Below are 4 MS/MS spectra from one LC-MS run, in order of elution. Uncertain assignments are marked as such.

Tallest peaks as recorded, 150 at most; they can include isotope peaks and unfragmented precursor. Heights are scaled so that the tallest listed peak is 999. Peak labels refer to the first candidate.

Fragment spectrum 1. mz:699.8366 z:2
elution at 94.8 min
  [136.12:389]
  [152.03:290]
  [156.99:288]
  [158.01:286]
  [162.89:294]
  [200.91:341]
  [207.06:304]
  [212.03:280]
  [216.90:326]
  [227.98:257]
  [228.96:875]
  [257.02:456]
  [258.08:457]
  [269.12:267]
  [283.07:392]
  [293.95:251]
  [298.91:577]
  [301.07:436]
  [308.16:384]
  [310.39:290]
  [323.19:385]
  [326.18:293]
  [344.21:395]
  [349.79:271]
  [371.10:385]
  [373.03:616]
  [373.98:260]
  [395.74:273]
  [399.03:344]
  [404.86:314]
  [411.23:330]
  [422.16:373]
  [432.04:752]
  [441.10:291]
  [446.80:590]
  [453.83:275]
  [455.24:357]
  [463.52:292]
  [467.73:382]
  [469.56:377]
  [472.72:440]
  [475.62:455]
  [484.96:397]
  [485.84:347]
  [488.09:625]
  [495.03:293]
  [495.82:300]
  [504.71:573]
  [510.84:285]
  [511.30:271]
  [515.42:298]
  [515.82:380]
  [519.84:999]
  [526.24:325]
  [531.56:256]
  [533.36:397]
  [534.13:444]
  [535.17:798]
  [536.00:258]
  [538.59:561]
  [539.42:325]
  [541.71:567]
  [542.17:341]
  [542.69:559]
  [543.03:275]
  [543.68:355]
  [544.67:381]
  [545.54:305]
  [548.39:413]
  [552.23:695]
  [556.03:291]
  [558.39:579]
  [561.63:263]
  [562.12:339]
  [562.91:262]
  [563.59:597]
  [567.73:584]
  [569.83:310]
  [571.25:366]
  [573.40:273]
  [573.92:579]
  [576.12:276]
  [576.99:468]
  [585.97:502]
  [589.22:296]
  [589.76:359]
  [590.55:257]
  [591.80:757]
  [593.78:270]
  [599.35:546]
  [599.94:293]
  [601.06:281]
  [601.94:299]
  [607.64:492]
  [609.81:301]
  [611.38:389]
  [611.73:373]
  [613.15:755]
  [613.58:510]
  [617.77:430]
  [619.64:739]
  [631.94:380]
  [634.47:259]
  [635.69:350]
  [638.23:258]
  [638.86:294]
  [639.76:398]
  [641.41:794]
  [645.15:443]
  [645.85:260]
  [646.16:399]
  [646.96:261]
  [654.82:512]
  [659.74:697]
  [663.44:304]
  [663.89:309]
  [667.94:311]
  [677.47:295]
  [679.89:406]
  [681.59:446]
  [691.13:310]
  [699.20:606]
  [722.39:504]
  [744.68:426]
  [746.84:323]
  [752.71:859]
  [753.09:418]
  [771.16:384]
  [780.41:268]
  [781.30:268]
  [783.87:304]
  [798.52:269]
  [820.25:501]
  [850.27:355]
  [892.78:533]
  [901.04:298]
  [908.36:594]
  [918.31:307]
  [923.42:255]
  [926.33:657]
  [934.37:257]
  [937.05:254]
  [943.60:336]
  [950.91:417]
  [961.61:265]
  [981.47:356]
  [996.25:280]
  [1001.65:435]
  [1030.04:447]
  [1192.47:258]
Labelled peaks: none made
Sequence: no peptide assigned

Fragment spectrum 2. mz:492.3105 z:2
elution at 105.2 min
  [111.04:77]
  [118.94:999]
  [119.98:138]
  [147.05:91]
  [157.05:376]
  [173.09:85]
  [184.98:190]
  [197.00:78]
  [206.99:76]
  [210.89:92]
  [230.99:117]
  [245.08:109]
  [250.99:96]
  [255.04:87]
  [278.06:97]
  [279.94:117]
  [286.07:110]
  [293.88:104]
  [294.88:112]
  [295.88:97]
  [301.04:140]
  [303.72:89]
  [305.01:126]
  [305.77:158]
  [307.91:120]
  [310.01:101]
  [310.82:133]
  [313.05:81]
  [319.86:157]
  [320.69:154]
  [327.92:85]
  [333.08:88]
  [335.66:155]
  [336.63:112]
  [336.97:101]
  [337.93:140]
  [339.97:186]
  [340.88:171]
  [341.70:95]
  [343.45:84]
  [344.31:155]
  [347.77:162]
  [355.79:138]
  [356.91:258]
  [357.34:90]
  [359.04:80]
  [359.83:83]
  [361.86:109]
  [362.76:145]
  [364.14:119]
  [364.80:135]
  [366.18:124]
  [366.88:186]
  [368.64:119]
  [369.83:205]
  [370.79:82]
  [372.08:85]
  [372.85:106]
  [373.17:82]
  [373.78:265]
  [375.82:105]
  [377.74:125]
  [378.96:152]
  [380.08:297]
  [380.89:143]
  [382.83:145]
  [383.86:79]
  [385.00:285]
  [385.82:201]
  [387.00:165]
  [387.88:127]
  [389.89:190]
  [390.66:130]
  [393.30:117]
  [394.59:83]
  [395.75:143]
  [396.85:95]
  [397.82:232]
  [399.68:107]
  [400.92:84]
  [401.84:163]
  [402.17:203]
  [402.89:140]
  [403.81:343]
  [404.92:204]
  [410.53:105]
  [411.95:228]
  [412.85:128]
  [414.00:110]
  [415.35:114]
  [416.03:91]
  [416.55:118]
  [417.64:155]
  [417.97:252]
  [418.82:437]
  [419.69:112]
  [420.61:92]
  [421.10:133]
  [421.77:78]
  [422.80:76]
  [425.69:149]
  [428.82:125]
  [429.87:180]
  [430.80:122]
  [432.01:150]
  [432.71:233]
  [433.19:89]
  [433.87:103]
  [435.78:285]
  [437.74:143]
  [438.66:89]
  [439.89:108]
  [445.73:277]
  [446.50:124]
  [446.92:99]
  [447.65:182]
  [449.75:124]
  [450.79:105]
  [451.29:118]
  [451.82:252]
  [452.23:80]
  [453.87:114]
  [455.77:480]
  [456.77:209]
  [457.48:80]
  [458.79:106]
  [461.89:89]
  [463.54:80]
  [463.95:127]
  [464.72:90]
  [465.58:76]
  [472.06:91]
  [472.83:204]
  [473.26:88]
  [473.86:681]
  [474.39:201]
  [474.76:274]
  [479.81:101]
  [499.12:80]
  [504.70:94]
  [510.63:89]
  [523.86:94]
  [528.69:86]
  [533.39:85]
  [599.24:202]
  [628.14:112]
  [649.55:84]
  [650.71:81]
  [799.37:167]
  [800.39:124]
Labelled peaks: none made
Sequence: not identified

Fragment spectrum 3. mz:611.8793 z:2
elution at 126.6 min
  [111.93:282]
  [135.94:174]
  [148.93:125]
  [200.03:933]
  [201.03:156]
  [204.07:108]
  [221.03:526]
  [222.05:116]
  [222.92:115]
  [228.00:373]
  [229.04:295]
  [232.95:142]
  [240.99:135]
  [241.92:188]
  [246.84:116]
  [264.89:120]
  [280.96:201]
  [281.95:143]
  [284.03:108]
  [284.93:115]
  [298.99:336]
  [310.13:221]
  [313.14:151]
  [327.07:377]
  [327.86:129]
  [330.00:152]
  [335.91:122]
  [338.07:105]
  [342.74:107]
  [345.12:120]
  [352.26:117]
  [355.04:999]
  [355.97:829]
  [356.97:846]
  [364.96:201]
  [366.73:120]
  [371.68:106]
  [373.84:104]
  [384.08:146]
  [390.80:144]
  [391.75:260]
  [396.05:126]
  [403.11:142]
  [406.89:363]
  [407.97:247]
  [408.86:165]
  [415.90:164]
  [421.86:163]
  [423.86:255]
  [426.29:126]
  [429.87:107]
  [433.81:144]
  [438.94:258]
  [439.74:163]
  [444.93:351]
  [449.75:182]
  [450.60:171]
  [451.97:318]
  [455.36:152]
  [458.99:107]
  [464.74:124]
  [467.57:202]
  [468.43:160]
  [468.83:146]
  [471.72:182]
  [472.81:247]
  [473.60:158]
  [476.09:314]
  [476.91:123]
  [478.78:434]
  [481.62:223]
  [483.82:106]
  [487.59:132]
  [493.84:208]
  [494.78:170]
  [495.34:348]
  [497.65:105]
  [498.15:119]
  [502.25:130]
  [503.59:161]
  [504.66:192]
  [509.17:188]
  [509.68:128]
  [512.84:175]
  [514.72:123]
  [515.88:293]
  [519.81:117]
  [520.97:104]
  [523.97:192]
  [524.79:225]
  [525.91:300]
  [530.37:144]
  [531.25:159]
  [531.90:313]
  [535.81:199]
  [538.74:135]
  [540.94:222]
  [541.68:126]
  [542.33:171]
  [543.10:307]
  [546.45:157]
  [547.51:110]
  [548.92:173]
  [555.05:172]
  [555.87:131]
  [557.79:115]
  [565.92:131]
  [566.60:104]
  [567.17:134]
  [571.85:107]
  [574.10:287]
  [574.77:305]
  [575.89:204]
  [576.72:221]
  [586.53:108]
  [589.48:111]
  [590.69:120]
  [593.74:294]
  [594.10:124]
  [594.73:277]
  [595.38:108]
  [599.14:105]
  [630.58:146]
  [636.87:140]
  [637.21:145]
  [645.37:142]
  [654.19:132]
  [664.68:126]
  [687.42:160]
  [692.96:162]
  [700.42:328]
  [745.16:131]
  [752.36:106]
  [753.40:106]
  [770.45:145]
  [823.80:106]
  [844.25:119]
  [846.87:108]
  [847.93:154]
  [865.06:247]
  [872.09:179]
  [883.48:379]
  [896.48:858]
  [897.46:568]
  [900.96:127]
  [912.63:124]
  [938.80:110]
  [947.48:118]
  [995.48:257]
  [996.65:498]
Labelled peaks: none made
Sequence: unidentified

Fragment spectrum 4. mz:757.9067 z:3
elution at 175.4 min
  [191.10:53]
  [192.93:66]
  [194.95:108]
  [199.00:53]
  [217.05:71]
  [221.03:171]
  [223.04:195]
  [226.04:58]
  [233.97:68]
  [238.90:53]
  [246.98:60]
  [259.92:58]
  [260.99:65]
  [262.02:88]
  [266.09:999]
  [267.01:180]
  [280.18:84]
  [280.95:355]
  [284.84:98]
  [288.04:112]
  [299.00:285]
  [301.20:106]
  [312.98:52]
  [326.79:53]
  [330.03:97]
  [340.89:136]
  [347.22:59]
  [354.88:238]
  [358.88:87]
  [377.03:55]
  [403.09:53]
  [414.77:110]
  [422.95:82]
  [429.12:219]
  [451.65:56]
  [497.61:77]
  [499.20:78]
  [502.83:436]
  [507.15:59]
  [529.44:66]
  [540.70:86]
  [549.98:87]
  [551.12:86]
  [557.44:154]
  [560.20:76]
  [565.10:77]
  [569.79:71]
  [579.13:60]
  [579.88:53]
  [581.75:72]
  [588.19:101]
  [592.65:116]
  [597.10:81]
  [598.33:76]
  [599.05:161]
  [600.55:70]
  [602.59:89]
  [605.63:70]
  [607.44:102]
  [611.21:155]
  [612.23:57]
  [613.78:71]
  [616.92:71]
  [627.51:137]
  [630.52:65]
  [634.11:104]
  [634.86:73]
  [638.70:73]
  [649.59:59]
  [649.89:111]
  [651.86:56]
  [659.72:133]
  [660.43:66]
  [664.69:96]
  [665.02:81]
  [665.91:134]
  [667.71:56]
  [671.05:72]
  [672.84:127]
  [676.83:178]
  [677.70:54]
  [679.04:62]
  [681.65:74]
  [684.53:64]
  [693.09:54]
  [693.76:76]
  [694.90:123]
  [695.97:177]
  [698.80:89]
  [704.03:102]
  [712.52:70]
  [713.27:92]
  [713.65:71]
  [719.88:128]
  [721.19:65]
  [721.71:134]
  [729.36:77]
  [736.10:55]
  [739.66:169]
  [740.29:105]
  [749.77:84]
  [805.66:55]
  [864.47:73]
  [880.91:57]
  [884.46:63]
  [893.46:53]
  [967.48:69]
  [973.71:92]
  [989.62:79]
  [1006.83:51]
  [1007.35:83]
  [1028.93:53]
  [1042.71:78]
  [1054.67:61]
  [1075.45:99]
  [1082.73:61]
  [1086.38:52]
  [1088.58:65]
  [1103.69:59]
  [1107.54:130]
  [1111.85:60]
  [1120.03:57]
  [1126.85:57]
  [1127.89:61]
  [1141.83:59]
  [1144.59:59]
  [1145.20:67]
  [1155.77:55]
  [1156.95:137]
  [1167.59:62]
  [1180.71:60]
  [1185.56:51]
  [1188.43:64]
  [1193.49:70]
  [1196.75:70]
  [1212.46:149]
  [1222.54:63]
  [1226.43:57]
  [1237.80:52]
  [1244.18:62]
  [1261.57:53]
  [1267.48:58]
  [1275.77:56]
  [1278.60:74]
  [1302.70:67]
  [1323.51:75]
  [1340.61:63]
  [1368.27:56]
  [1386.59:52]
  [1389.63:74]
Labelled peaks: none made
Sequence: no confident match

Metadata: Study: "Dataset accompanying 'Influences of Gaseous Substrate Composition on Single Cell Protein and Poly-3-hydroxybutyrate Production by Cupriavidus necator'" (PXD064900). The sample was sourced from Cupriavidus necator H16. Cupriavidus necator was grown in bioreactors on different H2:CO2 gas ratios (1:1, 3:1, 8:1) to study single cell protein and PHB production. Cell pellets were sampled on days 0, 1 and 7 for label-free proteomics to compare protein expression across gas ratios and time. Experimental condition: strain: H16 (ATCC 17699); material: cell pellet; medium: defined minimal medium DSM 55 modified. Digestion was done with trypsin. Instrument of acquisition: Orbitrap Fusion Lumos. Fragment m/z values are accurate only to about 0.5.